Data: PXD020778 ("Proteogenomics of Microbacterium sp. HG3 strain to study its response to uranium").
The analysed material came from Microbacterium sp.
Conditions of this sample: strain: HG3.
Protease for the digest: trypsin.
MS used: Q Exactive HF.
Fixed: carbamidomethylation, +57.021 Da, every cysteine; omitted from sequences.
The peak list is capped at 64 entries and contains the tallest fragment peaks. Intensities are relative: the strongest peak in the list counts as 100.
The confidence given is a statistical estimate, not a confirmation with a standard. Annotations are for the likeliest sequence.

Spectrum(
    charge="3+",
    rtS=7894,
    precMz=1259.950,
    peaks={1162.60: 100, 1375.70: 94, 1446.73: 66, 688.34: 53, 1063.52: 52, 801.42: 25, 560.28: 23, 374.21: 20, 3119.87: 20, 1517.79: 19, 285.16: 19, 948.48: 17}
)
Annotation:
| m/z | ion |
|---|---|
| 285.16 | b(3) |
| 374.21 | y(3) |
| 560.28 | y(5) |
| 688.34 | y(6) |
| 801.42 | y(7) |
| 948.48 | y(8) |
| 1063.52 | y(9) |
| 1162.60 | y(10) |
| 1375.70 | y(13) |
| 1446.73 | y(14) |
| 1517.79 | y(15) |
Interpretation: GQVEGYLDDAVTGLDIVAGSDGQAAGGVVDFLQADAQR
Probability correct: 90%
Competing matches: none
Mods: none | Calculated monoisotopic mass: 3776.8129 Da | Explained intensity: 96% | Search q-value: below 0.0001 | Neutral mass: 3776.828 Da